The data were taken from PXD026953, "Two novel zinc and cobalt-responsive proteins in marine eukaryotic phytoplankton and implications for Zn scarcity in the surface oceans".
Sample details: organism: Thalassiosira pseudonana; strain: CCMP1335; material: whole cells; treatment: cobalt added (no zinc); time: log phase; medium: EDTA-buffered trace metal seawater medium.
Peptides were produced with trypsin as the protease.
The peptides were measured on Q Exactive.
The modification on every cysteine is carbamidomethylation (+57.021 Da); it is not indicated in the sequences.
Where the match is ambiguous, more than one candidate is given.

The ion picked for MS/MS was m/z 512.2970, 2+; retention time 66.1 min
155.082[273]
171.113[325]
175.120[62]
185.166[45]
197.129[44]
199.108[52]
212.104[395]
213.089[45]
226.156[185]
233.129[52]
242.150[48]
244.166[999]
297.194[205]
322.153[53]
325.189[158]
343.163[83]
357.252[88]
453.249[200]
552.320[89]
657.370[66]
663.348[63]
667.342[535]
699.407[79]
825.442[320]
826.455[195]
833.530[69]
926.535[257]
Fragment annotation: y2 +PK at 244.166, y3 +I at 357.252, y6 +QVD at 699.407, y9 +GGL at 926.535, b2 +PG at 155.082, b3 +G at 212.104, b4 +L at 325.189, b5 +Q at 453.249, b6 +V at 552.320, b7 +D at 667.342, y2-H2O at 226.156, a4 at 297.194, internal-GL at 171.113, internal-LQ at 242.150, internal-QVD at 343.163
Suggested sequence: PGGLQVDIPK (confidence 99%)
Molecular formula: C46H78N12O14
Monoisotopic mass: 1022.5760 Da
Precursor error: +3.3 ppm
Explained intensity: 79%
Cleavages seen: 8 of 9
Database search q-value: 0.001
Stretches of unproven order: P9-K10